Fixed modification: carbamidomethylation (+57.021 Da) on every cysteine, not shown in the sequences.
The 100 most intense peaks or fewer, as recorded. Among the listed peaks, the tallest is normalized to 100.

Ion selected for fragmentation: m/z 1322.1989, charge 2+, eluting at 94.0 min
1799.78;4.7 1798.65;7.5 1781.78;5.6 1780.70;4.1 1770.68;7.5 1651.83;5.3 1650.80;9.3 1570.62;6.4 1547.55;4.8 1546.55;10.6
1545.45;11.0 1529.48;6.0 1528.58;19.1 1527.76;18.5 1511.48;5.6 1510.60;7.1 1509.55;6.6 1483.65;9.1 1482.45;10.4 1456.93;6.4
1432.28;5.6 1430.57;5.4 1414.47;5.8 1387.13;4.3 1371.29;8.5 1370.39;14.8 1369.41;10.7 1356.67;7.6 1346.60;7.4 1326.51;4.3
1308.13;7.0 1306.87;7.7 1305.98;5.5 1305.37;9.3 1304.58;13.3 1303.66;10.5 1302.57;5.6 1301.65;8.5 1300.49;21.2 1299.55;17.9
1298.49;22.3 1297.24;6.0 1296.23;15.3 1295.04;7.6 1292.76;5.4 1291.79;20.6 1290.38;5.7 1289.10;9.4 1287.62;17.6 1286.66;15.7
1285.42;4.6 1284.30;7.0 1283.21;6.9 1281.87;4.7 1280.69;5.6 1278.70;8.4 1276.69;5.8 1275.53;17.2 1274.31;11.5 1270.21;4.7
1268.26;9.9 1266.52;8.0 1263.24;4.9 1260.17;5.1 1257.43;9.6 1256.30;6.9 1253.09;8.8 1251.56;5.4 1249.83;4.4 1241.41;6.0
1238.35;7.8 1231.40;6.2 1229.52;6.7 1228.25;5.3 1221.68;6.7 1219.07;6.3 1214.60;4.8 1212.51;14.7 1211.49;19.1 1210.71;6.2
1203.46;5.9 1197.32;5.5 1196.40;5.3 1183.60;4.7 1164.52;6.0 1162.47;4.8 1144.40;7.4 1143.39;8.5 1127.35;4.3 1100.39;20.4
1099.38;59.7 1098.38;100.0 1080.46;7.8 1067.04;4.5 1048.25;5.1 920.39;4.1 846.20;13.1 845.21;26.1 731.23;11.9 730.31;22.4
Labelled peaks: 730.31 y7; 845.21 y8 +D; 1098.38 y11 +PGV; 1211.49 y12 +L; 1298.49 y13 +S; 1369.41 y14 +A; 1482.45 y15 +I; 1048.25 b10; 1274.31 b12 +II; 1080.46 y11-H2O; 1143.39 b11-H2O; 1257.43 b12-NH3; 1527.76 b15-H2O; 1528.58 b15-NH3; 1781.78 b18-NH3; 731.23 y7 isotope; 846.20 y8 isotope; 1099.38 y11 isotope; 1212.51 y12 isotope; 1299.55 y13 isotope; 1529.48 b15-NH3 isotope
Suggested sequence: LLADQSFVSSIIASLPGVDPNDASVK [probable, 90%]
Chemical formula: C117H191N29O40
Mass error: +1.1 ppm
Intensity explained: 41%
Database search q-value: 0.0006

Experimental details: The protease used was trypsin. Method used for fragmentation: CID. Fragment m/z values are accurate only to about 0.5.